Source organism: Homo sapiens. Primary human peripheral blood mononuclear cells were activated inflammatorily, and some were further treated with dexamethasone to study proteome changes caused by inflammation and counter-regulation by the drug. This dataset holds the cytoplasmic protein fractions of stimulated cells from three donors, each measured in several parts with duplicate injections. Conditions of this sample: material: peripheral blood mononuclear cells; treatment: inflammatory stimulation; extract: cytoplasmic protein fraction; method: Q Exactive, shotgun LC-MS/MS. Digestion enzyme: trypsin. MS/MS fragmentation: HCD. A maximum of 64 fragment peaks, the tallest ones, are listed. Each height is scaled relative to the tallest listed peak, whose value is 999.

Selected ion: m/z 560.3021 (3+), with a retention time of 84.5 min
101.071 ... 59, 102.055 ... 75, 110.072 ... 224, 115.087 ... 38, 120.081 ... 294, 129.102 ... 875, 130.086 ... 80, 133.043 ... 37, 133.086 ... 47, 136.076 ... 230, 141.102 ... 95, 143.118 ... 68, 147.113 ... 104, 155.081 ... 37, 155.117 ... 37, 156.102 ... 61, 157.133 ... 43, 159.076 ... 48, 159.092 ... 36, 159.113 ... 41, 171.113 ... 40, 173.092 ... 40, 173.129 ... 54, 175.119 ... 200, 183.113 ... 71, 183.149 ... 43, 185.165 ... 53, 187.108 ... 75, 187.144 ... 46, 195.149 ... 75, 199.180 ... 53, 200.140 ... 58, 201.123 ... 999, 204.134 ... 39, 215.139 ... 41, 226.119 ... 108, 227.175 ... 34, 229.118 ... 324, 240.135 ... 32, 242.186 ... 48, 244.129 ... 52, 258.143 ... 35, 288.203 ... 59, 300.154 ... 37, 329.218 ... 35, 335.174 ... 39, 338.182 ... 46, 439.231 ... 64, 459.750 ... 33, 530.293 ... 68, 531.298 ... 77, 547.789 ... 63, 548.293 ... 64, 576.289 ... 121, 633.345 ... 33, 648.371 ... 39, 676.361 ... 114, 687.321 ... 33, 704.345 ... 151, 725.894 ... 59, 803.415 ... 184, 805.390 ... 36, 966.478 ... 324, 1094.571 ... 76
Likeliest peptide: DIVSGLKYVQHTYR (0.99)
Chemical formula: C76H119N21O22 | Calculated mass: 1677.8839 Da | Protein match: Rho GDP-dissociation inhibitor 2 (ARHGDIB, P52566) | Protein positions: 118-131 | Taxon: Homo sapiens
Explained peaks:
m/z 101.071: imm. Q
m/z 110.072: imm. H
m/z 136.076: imm. Y
m/z 143.118: int. GL-CO
m/z 159.113: int. VS-CO
m/z 171.113: int. GL
m/z 175.119: y1
m/z 187.108: int. VS
m/z 201.123: a2
m/z 226.119: int. VSG-H2O
m/z 229.118: b2
m/z 240.135: int. SGL-H2O
m/z 242.186: int. LK
m/z 244.129: int. VSG
m/z 258.143: int. SGL
m/z 338.182: y2
m/z 439.231: y3
m/z 547.789: y8(2+)
m/z 548.293: y8(2+) isotope
m/z 576.289: y4
m/z 676.361: y11(2+)
m/z 687.321: y5-NH3
m/z 704.345: y5
m/z 725.894: y12(2+)
m/z 803.415: y6
m/z 966.478: y7
m/z 1094.571: y8